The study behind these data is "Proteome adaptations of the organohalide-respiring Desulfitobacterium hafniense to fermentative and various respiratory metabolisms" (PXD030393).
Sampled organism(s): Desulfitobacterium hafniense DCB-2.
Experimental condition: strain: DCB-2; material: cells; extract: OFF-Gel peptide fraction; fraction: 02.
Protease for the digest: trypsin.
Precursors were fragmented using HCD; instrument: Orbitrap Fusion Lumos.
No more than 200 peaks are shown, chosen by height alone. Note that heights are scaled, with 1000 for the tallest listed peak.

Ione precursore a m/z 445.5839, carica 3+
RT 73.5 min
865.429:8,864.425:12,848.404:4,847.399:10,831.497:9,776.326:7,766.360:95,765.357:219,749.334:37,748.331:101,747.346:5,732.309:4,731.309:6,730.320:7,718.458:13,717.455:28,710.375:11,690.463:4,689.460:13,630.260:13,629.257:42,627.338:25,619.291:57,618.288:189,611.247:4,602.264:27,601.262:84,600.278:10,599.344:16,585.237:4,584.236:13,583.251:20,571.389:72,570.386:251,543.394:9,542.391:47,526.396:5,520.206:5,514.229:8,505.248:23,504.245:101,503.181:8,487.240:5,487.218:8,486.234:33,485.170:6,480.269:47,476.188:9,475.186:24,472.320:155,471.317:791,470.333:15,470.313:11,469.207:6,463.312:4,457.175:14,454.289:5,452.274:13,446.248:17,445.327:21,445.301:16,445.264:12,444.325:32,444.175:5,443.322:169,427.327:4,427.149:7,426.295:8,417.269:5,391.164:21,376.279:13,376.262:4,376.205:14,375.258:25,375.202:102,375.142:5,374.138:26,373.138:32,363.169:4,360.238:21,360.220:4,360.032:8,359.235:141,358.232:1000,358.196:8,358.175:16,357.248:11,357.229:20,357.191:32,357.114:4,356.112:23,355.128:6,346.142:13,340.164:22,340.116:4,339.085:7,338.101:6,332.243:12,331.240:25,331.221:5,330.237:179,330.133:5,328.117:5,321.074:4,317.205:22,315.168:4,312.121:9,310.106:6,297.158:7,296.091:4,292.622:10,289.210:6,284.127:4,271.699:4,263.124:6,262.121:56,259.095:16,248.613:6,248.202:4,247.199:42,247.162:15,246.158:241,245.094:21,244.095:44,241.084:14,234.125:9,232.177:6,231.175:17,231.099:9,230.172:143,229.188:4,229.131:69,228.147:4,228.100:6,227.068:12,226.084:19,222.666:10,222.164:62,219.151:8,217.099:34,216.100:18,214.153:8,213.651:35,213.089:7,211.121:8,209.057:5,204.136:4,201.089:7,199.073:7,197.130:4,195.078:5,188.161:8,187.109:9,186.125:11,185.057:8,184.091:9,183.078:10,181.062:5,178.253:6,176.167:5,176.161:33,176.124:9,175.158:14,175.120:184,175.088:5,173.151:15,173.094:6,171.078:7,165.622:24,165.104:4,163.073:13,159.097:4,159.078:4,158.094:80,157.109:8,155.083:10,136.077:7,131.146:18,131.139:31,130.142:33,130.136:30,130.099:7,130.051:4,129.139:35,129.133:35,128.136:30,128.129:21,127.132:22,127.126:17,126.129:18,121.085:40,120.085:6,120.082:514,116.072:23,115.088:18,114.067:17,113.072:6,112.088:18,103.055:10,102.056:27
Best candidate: [TMT6plex]-QIVFNEEAR
Estimated confidence: 0.99
Close rivals: n/a
Formula: C56[13C]4H96N15[15N]O18
Calculated mass: 1333.7193 Da
Precursor mass error: +7.9 ppm
Intensity explained: 83%
Bonds covered: 8 of 8
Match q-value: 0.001
Protein: Chaperonin GroEL (groEL, B8FNT7)
Taxon: Desulfitobacterium hafniense
Residues the ladder does not order: none
Assignments: 102.056 is imm. E | 112.088 is imm. R-NH3 | 120.082 is imm. F | 121.085 is imm. F+i | 126.129 is tag reporter | 127.126 is tag reporter | 127.132 is tag reporter | 128.129 is tag reporter | 128.136 is tag reporter | 129.133 is tag reporter | 129.139 is tag reporter | 130.136 is tag reporter | 130.142 is tag reporter | 131.139 is tag reporter | 131.146 is tag reporter | 157.109 is y1-H2O | 158.094 is y1-NH3 | 159.097 is y1-NH3+i | 173.094 is int. EA-CO | 175.120 is y1 | 176.124 is y1+i | 183.078 is int. EA-H2O | 201.089 is int. EA | 216.100 is int. NE-CO | 226.084 is int. NE-H2O | 228.147 is y2-H2O | 229.131 is y2-NH3 | 230.172 is intact tag | 231.099 is int. EE-CO | 231.175 is intact tag+i | 232.177 is intact tag+2i | 234.125 is int. FN-CO | 241.084 is int. EE-H2O | 244.095 is int. NE | 246.158 is y2 | 247.162 is y2+i | 259.095 is int. EE | 262.121 is int. FN | 263.124 is int. FN+i | 312.121 is int. EEA-H2O | 330.133 is int. EEA | 330.237 is a1 | 331.240 is a1+i | 332.243 is a1+2i | 355.128 is int. NEE-H2O | 357.191 is y3-H2O | 358.175 is y3-NH3 | 358.232 is b1 | 359.235 is b1+i | 360.238 is b1+2i | 373.138 is int. NEE | 375.202 is y3 | 376.205 is y3+i | 391.164 is int. FNE | 443.322 is a2 | 444.175 is int. NEEA | 444.325 is a2+i | 454.289 is b2-NH3 | 471.317 is b2 | 472.320 is b2+i | 486.234 is y4-H2O | 487.218 is y4-NH3 | 487.240 is y4-H2O+i | 504.245 is y4 | 505.248 is y4+i | 520.206 is int. FNEE | 542.391 is a3 | 543.394 is a3+i | 570.386 is b3 | 571.389 is b3+i | 600.278 is y5-H2O | 601.262 is y5-NH3 | 602.264 is y5-NH3+i | 618.288 is y5 | 619.291 is y5+i | 689.460 is a4 | 690.463 is a4+i | 717.455 is b4 | 718.458 is b4+i | 747.346 is y6-H2O | 748.331 is y6-NH3 | 749.334 is y6-NH3+i | 765.357 is y6 | 766.360 is y6+i | 831.497 is b5 | 847.399 is y7-NH3 | 848.404 is y7-NH3+i | 864.425 is y7 | 865.429 is y7+i